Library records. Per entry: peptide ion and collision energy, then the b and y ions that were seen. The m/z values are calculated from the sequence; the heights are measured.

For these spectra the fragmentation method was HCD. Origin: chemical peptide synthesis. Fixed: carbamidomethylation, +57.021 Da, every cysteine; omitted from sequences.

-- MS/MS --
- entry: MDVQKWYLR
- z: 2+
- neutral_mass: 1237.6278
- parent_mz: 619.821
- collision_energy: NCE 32
      m/z intensità assegnazione
  175.119     0.551      y(1)
  247.075     0.939      b(2)
  288.203     0.204      y(2)
  346.143     0.326      b(3)
  451.266     0.490      y(3)
  496.787     0.367   y(7)^2+
  554.301     0.265   y(8)^2+
  602.297     0.102      b(5)
  637.346     1.000      y(4)
  765.441     0.939      y(5)
  788.376     0.061      b(6)
  893.499     0.531      y(6)
  992.568     0.163      y(7)
 1107.595     0.184      y(8)

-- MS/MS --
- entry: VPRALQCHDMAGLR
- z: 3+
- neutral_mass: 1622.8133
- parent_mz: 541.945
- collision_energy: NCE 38
      m/z intensità assegnazione
  175.119     1.000      y(1)
  197.128     0.125      b(2)
  288.203     0.091      y(2)
  345.224     0.057      y(3)
  353.230     0.057      b(3)
  400.198     0.114   y(7)^2+
  416.262     0.284      y(4)
  424.267     0.057      b(4)
  537.351     0.182      b(5)
  539.267     0.455   b(9)^2+
  547.302     0.807      y(5)
  604.787     0.091  b(10)^2+
  636.303     0.057  y(11)^2+
  662.329     0.875      y(6)
  665.409     0.364      b(6)
  668.816     0.080  b(12)^2+
  714.353     0.057  y(12)^2+
  762.880     0.250  y(13)^2+
  799.388     0.318      y(7)
  825.440     0.216      b(7)
  959.419     0.125      y(8)

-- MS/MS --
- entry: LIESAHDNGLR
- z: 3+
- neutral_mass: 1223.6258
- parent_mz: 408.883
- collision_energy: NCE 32
      m/z intensità assegnazione
  175.119     0.230      y(1)
  227.175     0.080      b(2)
  288.203     0.020      y(2)
  345.224     0.090      y(3)
  356.180     1.000   y(6)^2+
  391.699     0.250   y(7)^2+
  435.215     0.330   y(8)^2+
  459.267     0.510      y(4)
  499.736     0.260   y(9)^2+
  556.278     0.130  y(10)^2+
  574.294     0.780      y(5)
  711.353     0.340      y(6)
  782.390     0.150      y(7)
  869.422     0.240      y(8)
  998.465     0.060      y(9)

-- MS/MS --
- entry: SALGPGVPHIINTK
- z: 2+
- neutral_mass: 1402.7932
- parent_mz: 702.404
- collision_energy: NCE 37
      m/z intensità assegnazione
  147.113     0.170      y(1)
  159.076     0.250      b(2)
  248.160     0.150      y(2)
  272.160     0.100      b(3)
  329.182     0.060      b(4)
  362.203     0.230      y(3)
  411.745     0.150   y(7)^2+
  461.279     0.220   y(8)^2+
  475.287     0.300      y(4)
  483.256     0.020      b(6)
  538.317     0.060  y(10)^2+
  566.827     0.020  y(11)^2+
  582.325     0.020      b(7)
  588.372     0.240      y(5)
  725.430     0.120      y(6)
  816.436     0.030      b(9)
  822.483     1.000      y(7)
  921.552     0.020      y(8)
  929.520     0.020     b(10)
  978.573     0.060      y(9)
 1075.626     0.130     y(10)
 1132.647     0.120     y(11)